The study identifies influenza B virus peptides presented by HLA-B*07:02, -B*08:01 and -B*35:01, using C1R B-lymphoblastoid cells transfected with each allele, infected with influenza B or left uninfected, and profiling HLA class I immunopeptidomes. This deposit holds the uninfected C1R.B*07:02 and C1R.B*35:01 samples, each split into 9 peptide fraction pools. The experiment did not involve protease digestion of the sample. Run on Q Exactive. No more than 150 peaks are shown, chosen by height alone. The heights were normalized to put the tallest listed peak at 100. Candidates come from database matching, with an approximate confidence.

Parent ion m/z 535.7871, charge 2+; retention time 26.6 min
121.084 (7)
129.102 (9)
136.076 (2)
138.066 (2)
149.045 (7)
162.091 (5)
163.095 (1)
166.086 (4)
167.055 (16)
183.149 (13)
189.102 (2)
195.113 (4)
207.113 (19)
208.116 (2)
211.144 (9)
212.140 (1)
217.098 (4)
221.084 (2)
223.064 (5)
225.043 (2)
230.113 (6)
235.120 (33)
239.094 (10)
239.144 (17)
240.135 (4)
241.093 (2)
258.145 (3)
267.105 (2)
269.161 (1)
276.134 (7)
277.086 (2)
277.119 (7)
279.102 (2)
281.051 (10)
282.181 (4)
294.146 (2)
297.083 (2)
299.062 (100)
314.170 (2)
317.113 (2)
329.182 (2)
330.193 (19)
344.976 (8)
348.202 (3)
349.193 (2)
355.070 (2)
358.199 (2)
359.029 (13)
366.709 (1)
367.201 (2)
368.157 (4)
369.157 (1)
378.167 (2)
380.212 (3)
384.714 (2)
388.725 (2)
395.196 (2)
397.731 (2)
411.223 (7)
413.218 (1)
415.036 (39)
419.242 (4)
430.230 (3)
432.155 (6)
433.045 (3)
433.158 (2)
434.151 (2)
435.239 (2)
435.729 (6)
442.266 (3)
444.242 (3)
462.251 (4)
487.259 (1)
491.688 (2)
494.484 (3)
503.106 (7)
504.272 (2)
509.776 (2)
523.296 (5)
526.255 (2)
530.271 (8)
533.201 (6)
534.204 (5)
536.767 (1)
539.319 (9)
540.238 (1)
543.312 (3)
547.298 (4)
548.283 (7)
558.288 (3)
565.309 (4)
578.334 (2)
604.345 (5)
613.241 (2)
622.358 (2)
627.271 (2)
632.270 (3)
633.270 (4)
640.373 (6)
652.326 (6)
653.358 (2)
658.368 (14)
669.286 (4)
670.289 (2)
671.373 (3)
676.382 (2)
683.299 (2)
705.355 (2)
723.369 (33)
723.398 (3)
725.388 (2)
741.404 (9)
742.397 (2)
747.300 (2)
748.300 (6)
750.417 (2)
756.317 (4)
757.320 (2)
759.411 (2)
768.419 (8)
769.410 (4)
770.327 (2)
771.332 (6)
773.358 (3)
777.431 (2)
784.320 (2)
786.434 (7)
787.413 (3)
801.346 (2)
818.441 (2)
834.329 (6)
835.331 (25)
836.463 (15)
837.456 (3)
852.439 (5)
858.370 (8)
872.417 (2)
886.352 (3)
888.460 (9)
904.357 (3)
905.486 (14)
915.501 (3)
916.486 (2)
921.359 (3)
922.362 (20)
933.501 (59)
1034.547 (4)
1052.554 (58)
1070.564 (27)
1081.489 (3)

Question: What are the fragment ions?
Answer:
y1: 166.086
y2: 294.146
y3: 395.196
y4: 523.296
y5: 652.326
y6: 723.369
y7: 836.463
y8: 933.501
b2: 235.120
b3: 348.202
b4: 419.242
b5: 548.283
b6: 676.382
b7: 777.431
b8: 905.486
y2-H2O: 276.134
y2-NH3: 277.119
y3-NH3: 378.167
y6-H2O: 705.355
y7-H2O: 818.441
y8-H2O: 915.501
y8-NH3: 916.486
b3-H2O: 330.193
b5-H2O: 530.271
b6-H2O: 658.368
b7-H2O: 759.411
b7-H2O²⁺: 380.212
b8-NH3: 888.460
b8-H2O²⁺: 444.242
precursor: 1070.564
PLA internal: 282.181
LAE internal: 314.170
AEK internal: 329.182
PLAE internal: 411.223
AEKT internal: 430.230
LAEK internal: 442.266
PLAEK internal: 539.319
PLAEKT internal: 640.373

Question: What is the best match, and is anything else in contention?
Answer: {"HPLAEKTQF": "99%"}

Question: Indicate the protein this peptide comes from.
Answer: S phase cyclin A-associated protein in the endoplasmic reticulum (SCAPER, Q9BY12), residues 338 to 346.

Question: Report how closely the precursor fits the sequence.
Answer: A theoretical m/z of 535.7851 puts the error at +3.7 ppm.

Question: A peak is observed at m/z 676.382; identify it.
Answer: mz=676.382; ion=b6; description=the first 6 residues (HPLAEK), charge 1+